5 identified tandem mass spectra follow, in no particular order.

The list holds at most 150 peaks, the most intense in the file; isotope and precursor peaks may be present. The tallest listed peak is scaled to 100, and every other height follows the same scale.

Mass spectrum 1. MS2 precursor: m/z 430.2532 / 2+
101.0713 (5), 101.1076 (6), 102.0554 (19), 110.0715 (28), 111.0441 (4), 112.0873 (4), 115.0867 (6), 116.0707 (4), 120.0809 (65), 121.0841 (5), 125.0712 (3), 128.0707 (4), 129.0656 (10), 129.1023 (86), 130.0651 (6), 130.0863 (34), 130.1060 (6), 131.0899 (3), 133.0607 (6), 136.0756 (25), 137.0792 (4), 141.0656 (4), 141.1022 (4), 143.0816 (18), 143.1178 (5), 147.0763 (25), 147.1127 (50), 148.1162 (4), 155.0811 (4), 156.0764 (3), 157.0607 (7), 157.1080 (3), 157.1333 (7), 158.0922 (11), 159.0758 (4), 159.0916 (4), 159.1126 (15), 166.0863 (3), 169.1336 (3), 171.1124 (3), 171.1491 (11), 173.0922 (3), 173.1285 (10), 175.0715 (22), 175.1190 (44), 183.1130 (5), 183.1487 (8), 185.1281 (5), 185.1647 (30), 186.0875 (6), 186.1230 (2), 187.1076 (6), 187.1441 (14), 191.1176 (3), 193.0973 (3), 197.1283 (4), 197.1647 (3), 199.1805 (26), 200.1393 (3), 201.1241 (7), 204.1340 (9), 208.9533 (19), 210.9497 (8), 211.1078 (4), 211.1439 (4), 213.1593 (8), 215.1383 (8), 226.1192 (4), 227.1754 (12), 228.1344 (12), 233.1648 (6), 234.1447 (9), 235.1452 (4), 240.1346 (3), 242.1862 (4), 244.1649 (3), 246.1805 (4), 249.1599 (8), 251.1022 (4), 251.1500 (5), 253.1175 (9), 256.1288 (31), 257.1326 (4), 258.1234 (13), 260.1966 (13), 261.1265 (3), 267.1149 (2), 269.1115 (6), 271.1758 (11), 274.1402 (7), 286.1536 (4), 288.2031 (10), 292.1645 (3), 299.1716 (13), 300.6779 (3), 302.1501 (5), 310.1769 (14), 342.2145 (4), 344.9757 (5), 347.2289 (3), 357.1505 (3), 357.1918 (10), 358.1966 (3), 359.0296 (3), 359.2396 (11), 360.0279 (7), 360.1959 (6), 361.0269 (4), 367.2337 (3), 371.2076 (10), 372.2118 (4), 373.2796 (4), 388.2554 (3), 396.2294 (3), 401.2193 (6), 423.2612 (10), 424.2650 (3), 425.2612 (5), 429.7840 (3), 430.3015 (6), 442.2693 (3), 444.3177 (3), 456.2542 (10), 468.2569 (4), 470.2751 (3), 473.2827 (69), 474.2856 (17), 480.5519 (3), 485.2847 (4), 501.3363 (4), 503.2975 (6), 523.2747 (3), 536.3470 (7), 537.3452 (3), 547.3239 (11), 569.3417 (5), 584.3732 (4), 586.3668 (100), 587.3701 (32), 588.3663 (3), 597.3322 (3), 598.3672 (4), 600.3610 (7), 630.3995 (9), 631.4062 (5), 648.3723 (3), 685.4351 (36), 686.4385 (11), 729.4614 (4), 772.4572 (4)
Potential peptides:
- SSVINALR (firm)
Modifications: none; Elemental formula: C36H66N12O12
Peak labels:
586.3668,y(5)
473.2827,y(4)
175.1190,y(1)
685.4351,y(6)
587.3701,y(5) M+1
256.1288,b(3)-H2O
147.0763,a(2)
175.0715,b(2)
474.2856,y(4) M+1
299.1716,int. INA
686.4385,y(6) M+1
158.0922,y(1)-NH3
271.1758,y(2)-NH3
359.2396,y(3)
456.2542,y(4)-NH3
288.2031,y(2)
274.1402,b(3)
157.0607,b(2)-H2O
569.3417,y(5)-NH3
257.1326,b(3)-H2O M+1
112.0873,Imm-R-NH3
342.2145,y(3)-NH3
157.1080,y(1)-H2O

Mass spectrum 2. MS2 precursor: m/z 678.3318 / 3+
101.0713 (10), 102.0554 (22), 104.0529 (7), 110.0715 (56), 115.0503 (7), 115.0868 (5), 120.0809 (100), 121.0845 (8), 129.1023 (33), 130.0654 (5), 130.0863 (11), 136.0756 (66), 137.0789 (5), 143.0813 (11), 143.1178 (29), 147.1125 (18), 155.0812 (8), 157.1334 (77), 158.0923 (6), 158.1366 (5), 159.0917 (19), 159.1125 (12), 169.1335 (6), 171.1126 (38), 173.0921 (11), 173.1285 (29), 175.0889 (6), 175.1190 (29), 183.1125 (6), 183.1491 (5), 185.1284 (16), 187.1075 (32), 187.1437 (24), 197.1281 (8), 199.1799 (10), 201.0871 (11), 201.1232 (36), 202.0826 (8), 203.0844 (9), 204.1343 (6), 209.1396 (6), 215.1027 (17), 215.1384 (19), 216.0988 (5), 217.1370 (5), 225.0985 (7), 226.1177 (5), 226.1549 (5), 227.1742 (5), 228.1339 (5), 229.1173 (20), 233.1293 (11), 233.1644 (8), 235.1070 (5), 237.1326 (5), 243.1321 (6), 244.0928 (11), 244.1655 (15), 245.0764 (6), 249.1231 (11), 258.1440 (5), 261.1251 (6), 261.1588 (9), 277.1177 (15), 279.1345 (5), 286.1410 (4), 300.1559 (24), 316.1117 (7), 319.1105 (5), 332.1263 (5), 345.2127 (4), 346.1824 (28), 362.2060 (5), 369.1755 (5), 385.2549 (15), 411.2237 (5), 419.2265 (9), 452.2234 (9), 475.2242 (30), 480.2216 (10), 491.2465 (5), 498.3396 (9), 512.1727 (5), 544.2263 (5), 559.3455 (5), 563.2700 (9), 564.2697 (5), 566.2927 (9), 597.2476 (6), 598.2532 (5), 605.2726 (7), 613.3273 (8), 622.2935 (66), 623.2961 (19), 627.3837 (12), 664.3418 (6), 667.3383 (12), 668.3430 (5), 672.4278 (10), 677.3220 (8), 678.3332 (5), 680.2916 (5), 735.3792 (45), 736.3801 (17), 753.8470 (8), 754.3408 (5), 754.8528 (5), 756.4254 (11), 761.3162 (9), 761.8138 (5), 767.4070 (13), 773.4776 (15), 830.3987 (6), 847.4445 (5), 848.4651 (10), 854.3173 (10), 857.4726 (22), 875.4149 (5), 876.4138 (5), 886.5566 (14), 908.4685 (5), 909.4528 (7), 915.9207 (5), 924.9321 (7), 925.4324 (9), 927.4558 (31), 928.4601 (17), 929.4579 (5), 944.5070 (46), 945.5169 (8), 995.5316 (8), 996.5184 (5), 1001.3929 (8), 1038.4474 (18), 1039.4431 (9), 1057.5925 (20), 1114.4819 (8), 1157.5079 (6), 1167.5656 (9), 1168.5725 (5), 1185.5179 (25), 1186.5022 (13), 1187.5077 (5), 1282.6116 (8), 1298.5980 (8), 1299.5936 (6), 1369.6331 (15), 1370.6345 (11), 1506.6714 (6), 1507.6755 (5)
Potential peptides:
- AIGGEVHSDGDFLLFEGNR (firm)
Modifications: none; Elemental formula: C89H133N25O30
Peak labels:
120.0809,Imm-F
157.1334,a(2)
622.2935,y(5)
110.0715,Imm-H
735.3792,y(6)
475.2242,y(4)
175.1190,y(1)
346.1824,y(3)
1185.5179,b(12)
102.0554,Imm-E
623.2961,y(5) M+1
1038.4474,b(11)
736.3801,y(6) M+1
185.1284,b(2)
1369.6331,y(12)
1370.6345,y(12) M+1
244.0928,int. GGE
848.4651,y(7)
1039.4431,b(11) M+1
1167.5656,y(10)
925.4324,y(17)++ M+1
753.8470,y(13)++
1298.5980,b(13)
121.0845,Imm-F M+1
1282.6116,y(11)
995.5316,y(8)
924.9321,y(17)++
605.2726,y(5)-NH3
664.3418,b(7)
1299.5936,b(13) M+1
158.0923,y(1)-NH3
158.1366,a(2) M+1
1168.5725,y(10) M+1
678.3332,parent+++
228.1339,int. IGG
915.9207,y(17)-H2O++
286.1410,int. GEV

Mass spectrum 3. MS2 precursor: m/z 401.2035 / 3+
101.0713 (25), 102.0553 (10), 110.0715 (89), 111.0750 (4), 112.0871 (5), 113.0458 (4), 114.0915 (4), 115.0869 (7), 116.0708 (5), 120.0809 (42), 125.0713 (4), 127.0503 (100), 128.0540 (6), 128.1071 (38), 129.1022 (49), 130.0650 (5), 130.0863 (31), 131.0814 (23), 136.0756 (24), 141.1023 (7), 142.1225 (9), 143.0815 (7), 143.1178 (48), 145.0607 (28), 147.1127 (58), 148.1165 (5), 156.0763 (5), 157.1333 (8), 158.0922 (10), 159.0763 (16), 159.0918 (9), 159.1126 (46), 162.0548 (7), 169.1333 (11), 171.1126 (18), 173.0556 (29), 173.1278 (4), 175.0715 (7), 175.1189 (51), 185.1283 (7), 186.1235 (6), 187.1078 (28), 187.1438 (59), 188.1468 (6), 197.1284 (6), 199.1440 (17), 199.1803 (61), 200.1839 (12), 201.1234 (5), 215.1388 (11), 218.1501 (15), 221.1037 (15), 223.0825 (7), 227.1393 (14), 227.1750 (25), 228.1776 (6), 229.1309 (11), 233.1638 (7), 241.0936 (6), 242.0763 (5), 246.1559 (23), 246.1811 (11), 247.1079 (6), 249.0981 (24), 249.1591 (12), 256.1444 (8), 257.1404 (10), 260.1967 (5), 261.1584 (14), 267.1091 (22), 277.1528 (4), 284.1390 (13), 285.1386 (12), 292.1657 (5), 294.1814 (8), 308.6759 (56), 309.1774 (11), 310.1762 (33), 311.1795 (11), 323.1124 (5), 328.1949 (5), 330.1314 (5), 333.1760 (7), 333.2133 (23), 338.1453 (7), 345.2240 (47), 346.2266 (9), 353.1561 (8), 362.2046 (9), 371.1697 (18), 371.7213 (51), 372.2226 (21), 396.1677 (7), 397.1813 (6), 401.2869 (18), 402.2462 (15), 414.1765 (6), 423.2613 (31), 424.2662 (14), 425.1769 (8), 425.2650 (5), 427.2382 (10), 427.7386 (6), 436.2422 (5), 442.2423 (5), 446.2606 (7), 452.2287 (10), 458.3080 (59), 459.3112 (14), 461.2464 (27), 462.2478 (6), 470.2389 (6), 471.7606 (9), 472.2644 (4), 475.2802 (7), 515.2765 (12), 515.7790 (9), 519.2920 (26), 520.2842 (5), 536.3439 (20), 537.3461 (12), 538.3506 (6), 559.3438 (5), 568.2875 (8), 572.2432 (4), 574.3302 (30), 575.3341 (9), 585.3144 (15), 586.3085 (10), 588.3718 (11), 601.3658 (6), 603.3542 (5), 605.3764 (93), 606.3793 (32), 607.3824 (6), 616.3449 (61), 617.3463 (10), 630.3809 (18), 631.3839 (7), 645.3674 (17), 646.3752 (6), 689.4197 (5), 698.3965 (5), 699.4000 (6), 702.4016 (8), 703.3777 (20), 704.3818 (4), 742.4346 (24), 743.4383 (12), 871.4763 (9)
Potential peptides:
- GDSAEHFLVAR (firm)
Modifications: none; Elemental formula: C52H80N16O17
Peak labels:
605.3764,y(5)
110.0715,Imm-H
458.3080,y(4)
371.7213,y(6)++
175.1189,y(1)
345.2240,y(3)
120.0809,Imm-F
606.3793,y(5) M+1
173.0556,b(2)
145.0607,a(2)
742.4346,y(6)
246.1559,y(2)
372.2226,y(6)++ M+1
459.3112,y(4) M+1
515.2765,y(9)++
743.4383,y(6) M+1
229.1309,y(2)-NH3
158.0922,y(1)-NH3
102.0553,Imm-E
427.2382,y(7)-H2O++
346.2266,y(3) M+1
471.7606,y(8)++
871.4763,y(7)
515.7790,y(9)++ M+1
425.1769,int. SAEH
396.1677,int. EHF-H2O
338.1453,int. AEH
607.3824,y(5) M+2
427.7386,y(7)-H2O++ M+1
414.1765,int. EHF
242.0763,b(3)-H2O
436.2422,y(7)++
112.0871,Imm-R-NH3
328.1949,y(3)-NH3
111.0750,Imm-H M+1
472.2644,y(8)++ M+1

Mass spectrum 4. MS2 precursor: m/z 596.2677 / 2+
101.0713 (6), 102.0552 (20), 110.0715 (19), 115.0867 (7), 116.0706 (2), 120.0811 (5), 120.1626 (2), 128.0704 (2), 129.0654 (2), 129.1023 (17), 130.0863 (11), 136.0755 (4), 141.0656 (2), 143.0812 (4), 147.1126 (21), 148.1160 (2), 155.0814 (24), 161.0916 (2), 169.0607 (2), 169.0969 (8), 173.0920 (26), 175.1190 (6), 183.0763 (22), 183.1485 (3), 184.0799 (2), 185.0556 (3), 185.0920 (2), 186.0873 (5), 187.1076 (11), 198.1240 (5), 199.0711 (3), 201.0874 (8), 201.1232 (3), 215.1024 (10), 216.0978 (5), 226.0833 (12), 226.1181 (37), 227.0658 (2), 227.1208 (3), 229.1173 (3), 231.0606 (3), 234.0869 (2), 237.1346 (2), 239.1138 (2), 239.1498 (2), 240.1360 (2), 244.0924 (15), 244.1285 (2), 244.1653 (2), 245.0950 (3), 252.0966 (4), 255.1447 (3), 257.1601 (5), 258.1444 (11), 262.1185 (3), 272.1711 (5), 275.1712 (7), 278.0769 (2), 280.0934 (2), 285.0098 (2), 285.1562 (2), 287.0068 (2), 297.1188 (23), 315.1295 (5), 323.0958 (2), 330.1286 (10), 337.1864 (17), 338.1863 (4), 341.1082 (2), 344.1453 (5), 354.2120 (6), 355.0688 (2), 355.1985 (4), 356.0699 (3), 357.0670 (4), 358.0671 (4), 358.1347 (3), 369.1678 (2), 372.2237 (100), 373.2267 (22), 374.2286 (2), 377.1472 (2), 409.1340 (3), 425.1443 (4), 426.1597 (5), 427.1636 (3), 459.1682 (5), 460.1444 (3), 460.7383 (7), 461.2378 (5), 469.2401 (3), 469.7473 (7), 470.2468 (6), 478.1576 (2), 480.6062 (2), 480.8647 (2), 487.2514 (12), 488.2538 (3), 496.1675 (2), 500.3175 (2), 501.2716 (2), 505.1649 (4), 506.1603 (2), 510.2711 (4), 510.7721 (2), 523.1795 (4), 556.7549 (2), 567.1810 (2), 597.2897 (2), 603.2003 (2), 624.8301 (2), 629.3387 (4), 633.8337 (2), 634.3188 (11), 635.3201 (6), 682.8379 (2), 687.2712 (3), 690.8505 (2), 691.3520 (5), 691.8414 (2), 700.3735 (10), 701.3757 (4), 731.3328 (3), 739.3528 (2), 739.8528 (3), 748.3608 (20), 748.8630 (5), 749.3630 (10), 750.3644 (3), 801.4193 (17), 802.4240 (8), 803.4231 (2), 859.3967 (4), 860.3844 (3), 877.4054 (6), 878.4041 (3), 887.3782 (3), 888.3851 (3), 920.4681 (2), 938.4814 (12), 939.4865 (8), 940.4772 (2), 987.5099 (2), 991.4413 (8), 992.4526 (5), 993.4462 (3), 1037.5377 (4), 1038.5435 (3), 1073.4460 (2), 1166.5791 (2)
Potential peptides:
- EANENFDPQK (firm)
Modifications: none; Elemental formula: C50H74N14O20
Peak labels:
372.2237,y(3)
226.1181,int. PQ
173.0920,a(2)
297.1188,b(3)-H2O
183.0763,b(2)-H2O
373.2267,y(3) M+1
147.1126,y(1)
748.3608,y(6)
102.0552,a(1)
129.1023,y(1)-H2O
244.0924,int. NE
226.0833,int. NE-H2O
487.2514,y(4)
130.0863,y(1)-NH3
634.3188,y(5)
258.1444,y(2)-NH3
749.3630,y(6) M+1
201.0874,b(2)
991.4413,y(8)
275.1712,y(2)
354.2120,y(3)-H2O
101.0713,Imm-Q
877.4054,y(7)
635.3201,y(5) M+1
120.0811,Imm-F
216.0978,int. NE-CO
186.0873,int. AN
198.1240,int. PQ-CO
315.1295,b(3)
426.1597,b(4)-H2O
992.4526,y(8) M+1
257.1601,y(2)-H2O
859.3967,y(7)-H2O
355.1985,y(3)-NH3
731.3328,y(6)-NH3
358.1347,int. NEN
687.2712,b(6)-H2O
750.3644,y(6) M+2
227.1208,int. PQ M+1
860.3844,y(7)-NH3
878.4041,y(7) M+1
262.1185,int. NF
245.0950,int. NE M+1
469.2401,y(4)-H2O
488.2538,y(4) M+1
374.2286,y(3) M+2
184.0799,b(2)-H2O M+1
377.1472,int. NFD
148.1160,y(1) M+1

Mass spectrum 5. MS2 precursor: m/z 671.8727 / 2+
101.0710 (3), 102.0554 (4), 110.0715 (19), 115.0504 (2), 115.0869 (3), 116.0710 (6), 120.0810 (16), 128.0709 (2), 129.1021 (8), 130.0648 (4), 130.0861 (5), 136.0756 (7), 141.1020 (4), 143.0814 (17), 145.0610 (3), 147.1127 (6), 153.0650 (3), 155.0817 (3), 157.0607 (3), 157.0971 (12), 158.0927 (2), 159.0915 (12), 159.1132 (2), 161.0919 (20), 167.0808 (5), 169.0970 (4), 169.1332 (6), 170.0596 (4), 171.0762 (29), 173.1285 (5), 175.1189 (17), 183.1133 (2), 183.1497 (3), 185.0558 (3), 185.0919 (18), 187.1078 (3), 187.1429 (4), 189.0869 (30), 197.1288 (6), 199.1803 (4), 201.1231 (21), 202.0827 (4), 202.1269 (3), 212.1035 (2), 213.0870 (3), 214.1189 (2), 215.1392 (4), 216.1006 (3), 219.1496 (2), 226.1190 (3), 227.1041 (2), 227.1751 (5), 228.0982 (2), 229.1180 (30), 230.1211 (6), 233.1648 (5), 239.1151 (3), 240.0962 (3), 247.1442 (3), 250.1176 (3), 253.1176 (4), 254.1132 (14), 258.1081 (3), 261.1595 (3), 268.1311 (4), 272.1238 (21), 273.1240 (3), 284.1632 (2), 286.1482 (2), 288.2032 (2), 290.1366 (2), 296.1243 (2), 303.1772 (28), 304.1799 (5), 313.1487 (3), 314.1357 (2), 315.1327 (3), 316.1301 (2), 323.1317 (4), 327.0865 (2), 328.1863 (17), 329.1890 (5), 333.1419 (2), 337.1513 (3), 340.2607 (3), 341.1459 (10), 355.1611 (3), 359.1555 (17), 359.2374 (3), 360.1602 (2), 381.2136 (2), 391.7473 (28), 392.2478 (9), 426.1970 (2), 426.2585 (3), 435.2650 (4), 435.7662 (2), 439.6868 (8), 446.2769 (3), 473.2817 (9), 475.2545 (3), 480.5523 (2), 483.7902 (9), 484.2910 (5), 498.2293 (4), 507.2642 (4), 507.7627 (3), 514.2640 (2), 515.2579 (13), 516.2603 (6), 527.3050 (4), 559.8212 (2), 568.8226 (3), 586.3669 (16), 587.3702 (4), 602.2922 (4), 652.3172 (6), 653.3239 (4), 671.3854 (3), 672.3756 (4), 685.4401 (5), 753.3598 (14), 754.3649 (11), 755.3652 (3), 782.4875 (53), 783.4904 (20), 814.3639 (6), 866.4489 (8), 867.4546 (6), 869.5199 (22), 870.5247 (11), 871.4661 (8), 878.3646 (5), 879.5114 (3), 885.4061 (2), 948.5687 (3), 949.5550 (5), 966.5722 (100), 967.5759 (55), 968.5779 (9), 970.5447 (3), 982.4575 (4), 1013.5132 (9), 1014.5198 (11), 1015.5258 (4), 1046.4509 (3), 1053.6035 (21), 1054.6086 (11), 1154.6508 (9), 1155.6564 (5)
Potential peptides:
- TSTSPSPVLNALR (firm)
Modifications: none; Elemental formula: C57H99N17O20
Peak labels:
966.5722,y(9)
967.5759,y(9) M+1
782.4875,y(7)
189.0869,b(2)
171.0762,b(2)-H2O
391.7473,y(7)++
869.5199,y(8)
1053.6035,y(10)
272.1238,b(3)-H2O
161.0919,a(2)
783.4904,y(7) M+1
185.0919,int. SP
175.1189,y(1)
359.1555,b(4)-H2O
586.3669,y(5)
157.0971,int. SP-CO
1054.6086,y(10) M+1
870.5247,y(8) M+1
483.7902,y(9)++
473.2817,y(4)
392.2478,y(7)++ M+1
1154.6508,y(11)
968.5779,y(9) M+2
169.1332,int. PV-CO
197.1288,int. PV
1155.6564,y(11) M+1
484.2910,y(9)++ M+1
167.0808,int. SP-H2O
685.4401,y(6)
435.2650,y(8)++
527.3050,y(10)++
587.3702,y(5) M+1
359.2374,y(3)
568.8226,y(11)-H2O++
426.2585,y(8)-H2O++
948.5687,y(9)-H2O
273.1240,b(3)-H2O M+1
435.7662,y(8)++ M+1
158.0927,y(1)-NH3
288.2032,y(2)
290.1366,b(3)
381.2136,int. PSPV
360.1602,b(4)-H2O M+1

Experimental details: The biological material was derived from Drosophila melanogaster. Digestion enzyme: trypsin. These are HCD spectra acquired on Q Exactive.